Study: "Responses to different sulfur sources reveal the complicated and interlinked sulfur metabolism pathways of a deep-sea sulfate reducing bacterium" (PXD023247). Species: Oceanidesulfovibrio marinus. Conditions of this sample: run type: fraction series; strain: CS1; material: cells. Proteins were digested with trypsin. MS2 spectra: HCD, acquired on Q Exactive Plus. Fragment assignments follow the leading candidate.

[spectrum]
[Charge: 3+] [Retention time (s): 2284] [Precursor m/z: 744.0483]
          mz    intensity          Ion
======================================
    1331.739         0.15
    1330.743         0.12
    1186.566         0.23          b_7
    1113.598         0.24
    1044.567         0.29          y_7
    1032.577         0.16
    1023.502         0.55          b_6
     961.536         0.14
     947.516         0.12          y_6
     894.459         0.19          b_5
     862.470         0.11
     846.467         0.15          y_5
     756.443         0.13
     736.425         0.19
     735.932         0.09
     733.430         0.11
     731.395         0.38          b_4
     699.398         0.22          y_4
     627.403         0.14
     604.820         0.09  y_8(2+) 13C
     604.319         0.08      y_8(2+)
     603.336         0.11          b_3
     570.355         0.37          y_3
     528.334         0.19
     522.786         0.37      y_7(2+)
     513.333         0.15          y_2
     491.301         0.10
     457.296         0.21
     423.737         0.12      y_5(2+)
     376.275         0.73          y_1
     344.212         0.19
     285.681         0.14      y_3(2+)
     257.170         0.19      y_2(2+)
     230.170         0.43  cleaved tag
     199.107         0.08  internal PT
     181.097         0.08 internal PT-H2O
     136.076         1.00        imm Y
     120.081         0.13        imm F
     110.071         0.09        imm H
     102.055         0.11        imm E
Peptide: (+229.16)-LMEQYEYPTFEGHK(+229.16) 99%
Mods: a TMT 6/10/11-plex tag on the N-terminus and a TMT 6/10/11-plex tag on K14
Chemical formula: C97[13C]8H154N20[15N]2O29S
Share of listed intensity explained: 74%
Organism: Oceanidesulfovibrio marinus
Probably co-isolated: (+229.16)-NLAVELEDK(+229.16) (2+), giving b_2 457.296, y_2 491.301, b_3 528.334, b_4 627.403, y_4 733.430, b_5 756.443, y_5 862.470, y_6 961.536, y_7 1032.577, b_8 1113.598